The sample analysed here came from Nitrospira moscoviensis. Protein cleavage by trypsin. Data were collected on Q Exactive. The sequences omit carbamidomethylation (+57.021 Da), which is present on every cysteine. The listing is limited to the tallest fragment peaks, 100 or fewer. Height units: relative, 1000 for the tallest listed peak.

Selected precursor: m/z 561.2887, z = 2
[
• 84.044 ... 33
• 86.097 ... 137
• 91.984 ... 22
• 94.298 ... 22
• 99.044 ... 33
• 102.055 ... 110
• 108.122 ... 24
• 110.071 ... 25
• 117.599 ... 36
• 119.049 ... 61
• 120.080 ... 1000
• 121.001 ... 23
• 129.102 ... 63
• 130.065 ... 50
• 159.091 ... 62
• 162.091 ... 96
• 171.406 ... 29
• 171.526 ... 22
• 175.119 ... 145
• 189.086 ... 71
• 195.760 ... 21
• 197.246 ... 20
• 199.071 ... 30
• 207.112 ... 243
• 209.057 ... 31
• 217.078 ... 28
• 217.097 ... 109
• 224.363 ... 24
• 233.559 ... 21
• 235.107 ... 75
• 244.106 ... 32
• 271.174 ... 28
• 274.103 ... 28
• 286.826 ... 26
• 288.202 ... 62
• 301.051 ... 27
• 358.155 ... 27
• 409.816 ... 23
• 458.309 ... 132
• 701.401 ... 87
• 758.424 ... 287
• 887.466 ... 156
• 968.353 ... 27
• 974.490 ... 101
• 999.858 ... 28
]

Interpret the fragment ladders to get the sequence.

The precursor ion at m/z 561.2887 carries charge 2+, so its neutral mass is 1120.563 Da.

y series, read from the C-terminus, starting from water plus a proton (19.018):
y1 175.119: +156.101 = R
y2 288.202: +113.083 = L/I
y4 458.309: +170.107 = possibly A + V, or G + L/I
y6 701.401: +243.092 = possibly D + Q, or E + N, or G + W
y7 758.424: +57.023 = G
y8 887.466: +129.042 = E
y9 974.490: +87.024 = S
Taking the last y ion from MH+ leaves 147.08 = F

That gives FSEG[gap 243.092][gap 170.107]LR; these steps do not settle the rest. Read L as L or I.

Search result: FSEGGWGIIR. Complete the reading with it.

243.092: GW, 243.101 by calculation
170.107: GI, 170.106 by calculation
The peptide's calculated mass is 1120.567 Da.

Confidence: 0.99
Fragment ions: 120.08 [imm. F]; 758.42 [y7]; 207.11 [a2]; 887.47 [y8]; 175.12 [y1]; 86.10 [imm. L/I]; 458.31 [y4]; 102.06 [imm. E]; 217.10 [b2-H2O]; 974.49 [y9]; 701.40 [y6]; 235.11 [b2]; 189.09 [internal-SE-CO]; 288.20 [y2]; 159.09 [imm. W]; 84.04 [imm. E-H2O]; 244.11 [internal-GW]; 199.07 [internal-SE-H2O]; 274.10 [internal-SEG]; 271.17 [y2-NH3]; 217.08 [internal-SE]